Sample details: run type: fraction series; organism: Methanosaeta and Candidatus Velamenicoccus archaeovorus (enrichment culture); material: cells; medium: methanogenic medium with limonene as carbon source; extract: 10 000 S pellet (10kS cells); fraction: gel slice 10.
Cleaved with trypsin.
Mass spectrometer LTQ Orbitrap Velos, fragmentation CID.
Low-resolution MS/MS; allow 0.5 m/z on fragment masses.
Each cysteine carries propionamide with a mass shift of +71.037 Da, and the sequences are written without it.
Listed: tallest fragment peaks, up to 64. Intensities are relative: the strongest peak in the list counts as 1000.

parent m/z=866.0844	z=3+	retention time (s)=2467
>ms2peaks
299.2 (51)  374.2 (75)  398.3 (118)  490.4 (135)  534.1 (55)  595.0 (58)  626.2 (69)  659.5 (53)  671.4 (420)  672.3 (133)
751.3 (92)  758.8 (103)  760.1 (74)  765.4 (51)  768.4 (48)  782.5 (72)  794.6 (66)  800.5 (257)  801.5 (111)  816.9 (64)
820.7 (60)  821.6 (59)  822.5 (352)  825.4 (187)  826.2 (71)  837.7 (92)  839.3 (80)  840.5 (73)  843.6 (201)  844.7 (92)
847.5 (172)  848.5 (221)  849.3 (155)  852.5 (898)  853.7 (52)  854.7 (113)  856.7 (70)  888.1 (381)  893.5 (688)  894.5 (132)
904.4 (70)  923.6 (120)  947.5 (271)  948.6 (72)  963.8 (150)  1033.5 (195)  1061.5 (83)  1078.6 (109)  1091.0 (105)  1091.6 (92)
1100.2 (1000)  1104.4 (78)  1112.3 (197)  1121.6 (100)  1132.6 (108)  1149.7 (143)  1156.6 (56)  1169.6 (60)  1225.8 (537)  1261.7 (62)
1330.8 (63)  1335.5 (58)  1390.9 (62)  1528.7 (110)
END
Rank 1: VAQVPQQAAPAAEEQMM[Oxidation]EPAENLK
Estimated confidence: confident, 98%
Close rivals: none in contention
PTMs: oxidation on M17
Monoisotopic mass: 2595.2309 Da
Error: +0.2 ppm
Backbone bonds with an ion: 15 of 23
Fragment annotation: b3 (299.2), y3 (374.2), b4 (398.3), y6 (671.4), y6 13C (672.3), y13++ (768.4), y7-H2O (782.5), a8 (794.6), y7 (800.5), y7 13C (801.5), b8 (822.5), b16++ (825.4), y15-H2O++ (843.6), y15++ (852.5), y16++ (888.1), b9 (893.5), b9 13C (894.5), y17++ (923.6), y8 (947.5), y8 13C (948.6), b18++ (963.8), y9-NH3 or b11 (1061.5), y9 (1078.6), y20++ (1100.2), b21++ (1112.3), b12 (1132.6), y21++ (1149.7), b23++ (1225.8), b13 (1261.7), y11 (1335.5), b14 (1390.9)